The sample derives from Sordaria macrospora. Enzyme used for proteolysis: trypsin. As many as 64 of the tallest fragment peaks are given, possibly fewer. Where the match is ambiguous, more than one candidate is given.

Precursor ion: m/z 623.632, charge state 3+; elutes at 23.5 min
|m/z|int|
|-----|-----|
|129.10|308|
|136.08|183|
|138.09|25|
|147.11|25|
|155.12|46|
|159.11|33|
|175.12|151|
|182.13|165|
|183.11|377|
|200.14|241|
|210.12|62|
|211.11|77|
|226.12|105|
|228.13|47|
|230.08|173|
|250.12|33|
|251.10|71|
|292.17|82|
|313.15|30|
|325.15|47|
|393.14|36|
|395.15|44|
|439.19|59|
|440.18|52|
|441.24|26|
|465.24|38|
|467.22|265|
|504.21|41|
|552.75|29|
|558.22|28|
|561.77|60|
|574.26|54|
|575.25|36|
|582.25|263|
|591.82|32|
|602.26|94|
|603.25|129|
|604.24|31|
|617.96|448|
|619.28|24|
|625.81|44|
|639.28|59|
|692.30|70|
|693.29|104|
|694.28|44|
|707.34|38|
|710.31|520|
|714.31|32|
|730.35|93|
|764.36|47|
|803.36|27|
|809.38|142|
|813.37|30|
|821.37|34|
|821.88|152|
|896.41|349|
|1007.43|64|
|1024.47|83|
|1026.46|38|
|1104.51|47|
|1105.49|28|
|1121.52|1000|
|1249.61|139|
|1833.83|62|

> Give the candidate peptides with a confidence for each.
QVDNYKPQSVQDYER
Reliability: high, 99%

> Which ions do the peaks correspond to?
y1 175.12, y3 467.22, y4 582.25, y5 710.31, y6 809.38, y7 896.41, y8 1024.47, y9 1121.52, y10 1249.61, y13++ 821.37, b2 228.13, y5-H2O 692.30, y5-NH3 693.29, y8-NH3 1007.43, y9-NH3 1104.51, y9-NH3++ 552.75, b2-H2O 210.12, b2-NH3 211.11, b3-H2O 325.15, b4-H2O 439.19, b4-NH3 440.18, b5-H2O 602.26, b5-NH3 603.25, b6-H2O 730.35, a2 200.14, precursor-NH3+++ 617.96, int PQ 226.12, int DN 230.08, int YK 292.17, int PQS 313.15, int DNY 393.14, int KPQS 441.24, imm Y 136.08

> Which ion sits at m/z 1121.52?
m/z 1121.52 is assigned as y9, that is, the last 9 residues (PQSVQDYER), charge 1+.